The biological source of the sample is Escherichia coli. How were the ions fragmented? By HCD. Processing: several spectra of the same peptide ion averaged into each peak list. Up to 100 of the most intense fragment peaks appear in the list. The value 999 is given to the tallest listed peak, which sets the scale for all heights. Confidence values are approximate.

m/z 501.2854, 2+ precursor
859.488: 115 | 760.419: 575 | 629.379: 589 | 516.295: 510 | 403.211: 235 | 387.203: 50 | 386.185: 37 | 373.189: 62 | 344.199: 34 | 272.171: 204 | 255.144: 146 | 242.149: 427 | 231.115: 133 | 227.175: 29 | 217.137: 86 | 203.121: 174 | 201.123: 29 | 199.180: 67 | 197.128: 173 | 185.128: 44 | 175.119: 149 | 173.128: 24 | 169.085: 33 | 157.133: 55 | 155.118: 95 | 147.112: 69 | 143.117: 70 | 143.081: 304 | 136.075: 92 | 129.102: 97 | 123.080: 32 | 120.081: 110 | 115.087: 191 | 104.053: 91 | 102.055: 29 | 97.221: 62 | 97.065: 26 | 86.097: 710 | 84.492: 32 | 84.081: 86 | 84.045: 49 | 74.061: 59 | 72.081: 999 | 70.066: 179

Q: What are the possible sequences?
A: AAVMLLMPR, probability 99%

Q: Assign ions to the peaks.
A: y1 175.119, y2 272.171, y3 403.211, y4 516.295, y5 629.379, y6 760.419, y7 859.488, b2 143.081, b3 242.149, b4 373.189, y2-NH3 255.144, y3-NH3 386.185, a2 115.087, int. LL-CO 199.180, int. VM-CO 203.121, int. LL 227.175, int. VM 231.115, int. VML 344.199, imm. P 70.066, imm. V 72.081, imm. L/I 86.097, imm. M 104.053

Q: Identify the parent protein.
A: PTS system galactitol-specific EIIC component (gatC, P69831), residues 254 to 262.

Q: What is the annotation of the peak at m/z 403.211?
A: Peak m/z 403.211 -> y3: the last 3 residues (MPR), charge 1+.